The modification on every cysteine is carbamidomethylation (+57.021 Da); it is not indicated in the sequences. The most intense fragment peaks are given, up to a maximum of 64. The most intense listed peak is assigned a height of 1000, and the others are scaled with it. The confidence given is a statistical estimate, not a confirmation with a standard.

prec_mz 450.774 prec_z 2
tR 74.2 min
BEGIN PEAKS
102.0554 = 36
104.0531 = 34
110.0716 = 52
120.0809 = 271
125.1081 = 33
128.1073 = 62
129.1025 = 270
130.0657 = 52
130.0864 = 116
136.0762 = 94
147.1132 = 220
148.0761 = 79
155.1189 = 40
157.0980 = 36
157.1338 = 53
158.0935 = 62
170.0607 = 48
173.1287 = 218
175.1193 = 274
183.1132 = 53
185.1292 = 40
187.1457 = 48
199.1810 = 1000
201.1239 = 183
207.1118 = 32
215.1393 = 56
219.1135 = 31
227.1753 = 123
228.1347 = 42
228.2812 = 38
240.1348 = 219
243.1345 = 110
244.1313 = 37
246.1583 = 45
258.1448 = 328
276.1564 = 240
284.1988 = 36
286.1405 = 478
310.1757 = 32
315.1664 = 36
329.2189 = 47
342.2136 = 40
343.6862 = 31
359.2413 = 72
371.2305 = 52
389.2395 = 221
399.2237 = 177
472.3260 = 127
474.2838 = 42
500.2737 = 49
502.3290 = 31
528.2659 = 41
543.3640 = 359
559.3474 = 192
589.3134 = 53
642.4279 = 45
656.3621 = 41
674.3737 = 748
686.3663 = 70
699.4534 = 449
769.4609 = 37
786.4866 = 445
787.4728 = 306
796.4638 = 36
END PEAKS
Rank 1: LIDGLLEK
How sure: 0.65
Alternatives: LIDGLIEK [0.30]
Measured neutral mass: 899.533 Da
Assignments (top candidate): 147.1132 = y1, 276.1564 = y2, 389.2395 = y3, 502.3290 = y4, 559.3474 = y5, 674.3737 = y6, 227.1753 = b2, 399.2237 = b4, 129.1025 = y1-H2O, 130.0864 = y1-NH3, 258.1448 = y2-H2O, 371.2305 = y3-H2O, 656.3621 = y6-H2O, 199.1810 = a2, 284.1988 = internal-GLL, 286.1405 = internal-IDG, 102.0554 = imm. E
Likely interfering peptide: LSGVALLAR/2 at m/z 450.29, with 175.1193 = y1, 201.1239 = b2, 246.1583 = y2, 359.2413 = y3, 472.3260 = y4, 543.3640 = y5, 642.4279 = y6, 699.4534 = y7, 786.4866 = y8

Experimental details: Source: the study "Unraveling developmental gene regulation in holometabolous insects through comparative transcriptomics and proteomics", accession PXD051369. The sample comes from Bombyx mori. The sample: material: whole animal; time: pupa, day 3 post-pupation; stage: pupa. Digested with trypsin. Which instrument and fragmentation? Orbitrap Exploris 480 and HCD.